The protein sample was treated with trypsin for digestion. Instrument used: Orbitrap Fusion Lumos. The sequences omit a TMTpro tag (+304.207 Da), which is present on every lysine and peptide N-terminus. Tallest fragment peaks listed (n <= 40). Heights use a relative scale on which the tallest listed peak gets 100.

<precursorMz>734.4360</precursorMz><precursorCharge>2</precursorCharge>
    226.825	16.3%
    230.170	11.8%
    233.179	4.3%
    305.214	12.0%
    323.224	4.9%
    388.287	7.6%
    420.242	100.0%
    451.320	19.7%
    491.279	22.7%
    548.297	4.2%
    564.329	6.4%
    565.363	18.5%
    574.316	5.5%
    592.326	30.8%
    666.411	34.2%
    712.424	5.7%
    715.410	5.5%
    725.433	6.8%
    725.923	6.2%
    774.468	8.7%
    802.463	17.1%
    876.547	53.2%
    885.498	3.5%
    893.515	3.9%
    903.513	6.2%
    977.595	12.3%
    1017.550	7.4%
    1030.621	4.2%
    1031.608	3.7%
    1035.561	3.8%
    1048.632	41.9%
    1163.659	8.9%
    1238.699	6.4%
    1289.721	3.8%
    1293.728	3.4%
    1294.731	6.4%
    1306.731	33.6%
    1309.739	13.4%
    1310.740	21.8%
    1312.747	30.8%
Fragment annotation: whole tag (305.21), b1 (420.24), y1 (451.32), b2 (491.28), a3 (564.33), y2 (565.36), b3-H2O (574.32), b3 (592.33), y3 (666.41), precursor-H2O++ (725.43), precursor-NH3++ (725.92), a5 (774.47), b5 (802.46), y5 (876.55), b6-H2O (885.50), b6 (903.51), y6 (977.60), b7 (1017.55), y7-H2O (1030.62), y7-NH3 (1031.61), y7 (1048.63)
Suggested sequence: N(+0.98)ATPITNK
Reliability: near certain
Chemical formula: C52[13C]14H112N12[15N]4O20
Theoretical neutral mass: 1466.8590 Da
Bonds covered: 6 of 7
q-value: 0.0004
Stretches of unproven order: P4-I5